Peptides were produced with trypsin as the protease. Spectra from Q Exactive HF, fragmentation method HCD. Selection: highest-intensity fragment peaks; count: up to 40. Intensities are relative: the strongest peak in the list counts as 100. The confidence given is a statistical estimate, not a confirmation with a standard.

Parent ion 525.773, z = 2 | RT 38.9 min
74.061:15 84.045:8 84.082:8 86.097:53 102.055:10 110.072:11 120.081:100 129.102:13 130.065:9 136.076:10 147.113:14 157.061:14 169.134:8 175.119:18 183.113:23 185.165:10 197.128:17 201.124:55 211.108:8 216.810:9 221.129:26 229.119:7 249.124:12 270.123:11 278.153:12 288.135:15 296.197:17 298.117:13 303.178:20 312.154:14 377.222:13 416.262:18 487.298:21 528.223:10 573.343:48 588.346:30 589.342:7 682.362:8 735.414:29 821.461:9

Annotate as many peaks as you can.
F immonium: 120.081
L/I immonium: 86.097
y6: 588.346
y7: 735.414
int(FT-CO): 221.129
y5: 487.298
y3: 303.178
y1: 175.119
y4: 416.262
T immonium: 74.061
a2: 288.135
b2-H2O: 298.117
int(FT): 249.124
a1: 102.055
E-H2O immonium: 84.045

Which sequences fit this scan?
* EWFTAIGAR | 99%

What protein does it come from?
Protein 21.1 (QR46_2722, A0A132NT97), residues 8 to 16.